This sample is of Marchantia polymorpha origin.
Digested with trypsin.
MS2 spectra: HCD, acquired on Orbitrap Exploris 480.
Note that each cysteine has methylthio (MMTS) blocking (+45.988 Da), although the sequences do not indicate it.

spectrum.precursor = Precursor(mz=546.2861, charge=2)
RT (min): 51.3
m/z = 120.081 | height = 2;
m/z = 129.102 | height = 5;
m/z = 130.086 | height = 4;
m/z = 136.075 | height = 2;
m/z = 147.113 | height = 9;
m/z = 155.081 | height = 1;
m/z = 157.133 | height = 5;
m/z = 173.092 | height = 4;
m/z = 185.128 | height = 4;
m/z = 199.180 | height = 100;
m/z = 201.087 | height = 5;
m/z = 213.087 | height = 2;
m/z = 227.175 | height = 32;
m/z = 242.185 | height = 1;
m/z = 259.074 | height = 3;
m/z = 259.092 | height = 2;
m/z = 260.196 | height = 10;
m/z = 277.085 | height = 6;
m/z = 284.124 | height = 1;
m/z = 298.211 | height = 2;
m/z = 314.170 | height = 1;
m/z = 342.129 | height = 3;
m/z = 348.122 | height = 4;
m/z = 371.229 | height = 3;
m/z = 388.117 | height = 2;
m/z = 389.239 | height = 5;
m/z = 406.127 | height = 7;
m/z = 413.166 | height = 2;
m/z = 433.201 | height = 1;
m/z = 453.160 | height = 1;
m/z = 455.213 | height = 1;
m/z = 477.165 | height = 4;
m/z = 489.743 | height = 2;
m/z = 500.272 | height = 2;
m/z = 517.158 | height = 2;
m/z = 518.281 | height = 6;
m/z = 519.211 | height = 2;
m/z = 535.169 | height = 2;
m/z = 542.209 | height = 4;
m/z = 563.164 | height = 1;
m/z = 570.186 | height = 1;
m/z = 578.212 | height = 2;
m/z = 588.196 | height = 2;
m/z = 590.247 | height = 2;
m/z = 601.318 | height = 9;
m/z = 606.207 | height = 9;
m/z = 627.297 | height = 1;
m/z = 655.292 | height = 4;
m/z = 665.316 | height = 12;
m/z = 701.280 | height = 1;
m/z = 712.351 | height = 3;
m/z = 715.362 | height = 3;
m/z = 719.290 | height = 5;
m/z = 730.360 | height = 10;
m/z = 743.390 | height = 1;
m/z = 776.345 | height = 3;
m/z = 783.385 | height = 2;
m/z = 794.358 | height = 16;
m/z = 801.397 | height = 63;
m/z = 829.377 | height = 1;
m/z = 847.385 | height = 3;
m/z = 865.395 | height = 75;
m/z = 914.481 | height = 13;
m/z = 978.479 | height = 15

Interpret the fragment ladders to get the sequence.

The precursor, m/z 546.2861 with charge state 2+, has neutral mass 1090.558 Da.

From the C-terminus, the y series, with water plus one proton (19.018) as its origin:
y1 147.113: +128.095 = K
y2 260.196: +113.083 = L/I
y3 389.239: +129.043 = E
y4 518.281: +129.042 = E
y5 665.316: +147.035 = M(+15.99)
y6 794.358: +129.042 = E
y7 865.395: +71.037 = A
y8 978.479: +113.084 = L/I
What remains between the final y ion and the whole peptide (MH+)? 113.09 = L/I

b series, N-terminal end first, starting from the mass of a proton (1.007):
b2 227.175: +226.168 = a mass that would fit L/I + L/I
b3 298.211: +71.036 = A

Assigned peptide LLAEM(+15.99)EELK, theoretical mass 1090.558 Da. The mass differences alone cannot distinguish L from I.

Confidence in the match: almost certain, 99%
Matched peaks: a2 at 199.18, y7 at 865.40, y7-CH4SO at 801.40, b2 at 227.18, y6 at 794.36, y8 at 978.48, y8-CH4SO at 914.48, y5 at 665.32, y6-CH4SO at 730.36, y2 at 260.20, y1 at 147.11, y5-CH4SO at 601.32, internal EM(+15.99)E at 406.13, y4 at 518.28, internal EM(+15.99) at 277.09, internal LA-CO at 157.13, y1-H2O at 129.10, y3 at 389.24, internal AE at 201.09, internal AEM(+15.99)E at 477.17, y1-NH3 at 130.09, internal LA at 185.13, internal AEM(+15.99) at 348.12, internal AE-CO at 173.09, y6-H2O at 776.35, y3-H2O at 371.23, internal EM(+15.99)-H2O at 259.07, y7-H2O at 847.39, internal EE at 259.09, internal EM(+15.99)E-H2O at 388.12, b3 at 298.21, y4-H2O at 500.27, internal EM(+15.99)EE at 535.17, y8++ at 489.74, internal M(+15.99)EEL at 519.21, y2-H2O at 242.19, y7++ at 433.20, internal LAE at 314.17